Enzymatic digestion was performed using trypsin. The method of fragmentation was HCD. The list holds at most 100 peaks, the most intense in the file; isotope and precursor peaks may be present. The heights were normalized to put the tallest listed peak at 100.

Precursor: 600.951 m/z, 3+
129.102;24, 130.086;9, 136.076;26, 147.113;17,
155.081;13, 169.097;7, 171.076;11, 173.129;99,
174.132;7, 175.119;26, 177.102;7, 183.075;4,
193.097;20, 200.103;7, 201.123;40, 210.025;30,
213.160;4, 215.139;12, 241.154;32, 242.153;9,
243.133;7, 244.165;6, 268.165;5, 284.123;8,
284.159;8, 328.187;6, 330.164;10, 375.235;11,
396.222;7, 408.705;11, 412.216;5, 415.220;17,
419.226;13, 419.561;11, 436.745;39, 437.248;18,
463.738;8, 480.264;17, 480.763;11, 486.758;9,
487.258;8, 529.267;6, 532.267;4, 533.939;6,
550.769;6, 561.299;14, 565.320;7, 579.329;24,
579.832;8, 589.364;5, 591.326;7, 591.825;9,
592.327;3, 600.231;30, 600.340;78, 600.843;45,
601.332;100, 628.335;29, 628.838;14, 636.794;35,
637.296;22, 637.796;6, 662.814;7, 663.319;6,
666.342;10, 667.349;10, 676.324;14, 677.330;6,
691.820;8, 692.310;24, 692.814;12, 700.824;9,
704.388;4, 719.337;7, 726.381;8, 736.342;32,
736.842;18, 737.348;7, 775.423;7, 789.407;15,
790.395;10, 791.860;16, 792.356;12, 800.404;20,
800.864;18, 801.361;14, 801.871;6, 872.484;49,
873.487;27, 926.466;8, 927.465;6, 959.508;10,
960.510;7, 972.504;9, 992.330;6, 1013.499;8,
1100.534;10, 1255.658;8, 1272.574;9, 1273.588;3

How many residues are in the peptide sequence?
Number of residues: 17.

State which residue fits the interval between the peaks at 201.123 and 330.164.
The observed gap, 129.041, agrees with the residue mass of glutamate (E), 129.043.

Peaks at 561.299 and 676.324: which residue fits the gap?
Subtraction gives 115.025, which matches the residue mass of aspartate (D) (115.027).

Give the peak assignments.
175.12 y1, 375.24 y3, 561.30 y5, 676.32 y6, 789.41 y7, 926.47 y8, 463.74 y8^2+, 1013.50 y9, 1100.53 y10, 550.77 y10^2+, 1272.57 y12, 636.79 y12^2+, 700.82 y13^2+, 736.34 y14^2+, 800.86 y15^2+, 201.12 b2, 330.16 b3, 529.27 b5, 691.82 y13-H2O^2+, 692.31 y13-NH3^2+, 791.86 y15-H2O^2+, 173.13 a2, 174.13 a2 M+1, 637.30 y12^2+ M+1, 637.80 y12^2+ M+2, 677.33 y6 M+1, 692.81 y13-NH3^2+ M+1, 736.84 y14^2+ M+1, 737.35 y14^2+ M+2, 792.36 y15-H2O^2+ M+1, 801.36 y15^2+ M+1, 927.47 y8 M+1

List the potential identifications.
SLEAQGN(deam)SSHLDADTVR (firm, 99%)